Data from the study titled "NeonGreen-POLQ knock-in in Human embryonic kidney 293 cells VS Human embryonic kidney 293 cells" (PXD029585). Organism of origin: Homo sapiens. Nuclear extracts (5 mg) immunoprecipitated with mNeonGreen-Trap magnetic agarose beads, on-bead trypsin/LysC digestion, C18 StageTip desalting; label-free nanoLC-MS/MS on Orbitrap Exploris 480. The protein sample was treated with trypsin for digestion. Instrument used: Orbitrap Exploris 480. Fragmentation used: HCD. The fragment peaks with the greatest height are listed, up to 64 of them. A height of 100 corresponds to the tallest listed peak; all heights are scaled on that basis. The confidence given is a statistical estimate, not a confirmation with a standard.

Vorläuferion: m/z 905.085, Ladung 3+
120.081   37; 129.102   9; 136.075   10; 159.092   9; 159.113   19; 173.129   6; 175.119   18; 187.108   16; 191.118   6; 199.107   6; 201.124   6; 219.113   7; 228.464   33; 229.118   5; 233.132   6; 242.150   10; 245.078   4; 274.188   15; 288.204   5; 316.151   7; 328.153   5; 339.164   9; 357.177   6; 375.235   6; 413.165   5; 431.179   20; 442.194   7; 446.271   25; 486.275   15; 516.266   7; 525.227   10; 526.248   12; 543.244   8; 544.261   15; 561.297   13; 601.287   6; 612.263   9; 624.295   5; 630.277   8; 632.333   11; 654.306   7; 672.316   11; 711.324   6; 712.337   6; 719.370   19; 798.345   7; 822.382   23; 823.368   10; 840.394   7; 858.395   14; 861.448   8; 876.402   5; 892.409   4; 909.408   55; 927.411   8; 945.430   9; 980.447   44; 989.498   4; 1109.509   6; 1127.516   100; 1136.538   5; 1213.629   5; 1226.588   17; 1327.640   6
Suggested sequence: SVEDLQWSPTENTVFASCSADASIR
Chance of being right: 0.99
Formula: C115H177N31O43S
Calculated monoisotopic mass: 2712.2337 Da
Matched intensity: 78%
Bonds covered: 20 of 24
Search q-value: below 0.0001
From protein: Glutamate-rich WD repeat-containing protein 1 (GRWD1, Q9BQ67)
Protein's organism: Homo sapiens
Observed mass: 2712.233 Da
Marked peaks: 175.119 y1; 288.204 y2; 375.235 y3; 446.271 y4; 561.297 y5; 632.333 y6; 719.370 y7; 822.382 y8; 909.408 y9; 980.447 y10; 1127.516 y11; 1226.588 y12; 1327.640 y13; 187.108 b2; 316.151 b3; 431.179 b4; 544.261 b5; 672.316 b6; 858.395 b7; 945.430 b8; 1109.509 y11-18; 712.337 y14-18^2; 876.402 y17-17^2; 413.165 b4-18; 526.248 b5-18; 654.306 b6-18; 840.394 b7-18; 927.411 b8-18; 159.113 a2; 516.266 a5; 173.129 int(TV-28); 191.118 int(FA-28); 199.107 int(PT); 201.124 int(TV); 219.113 int(FA); 229.118 int(VE); 242.150 int(LQ); 245.078 int(ED); 328.153 int(PTE); 357.177 int(DLQ); 442.194 int(PTEN); 543.244 int(PTENT); 120.081 imm. F; 159.092 imm. W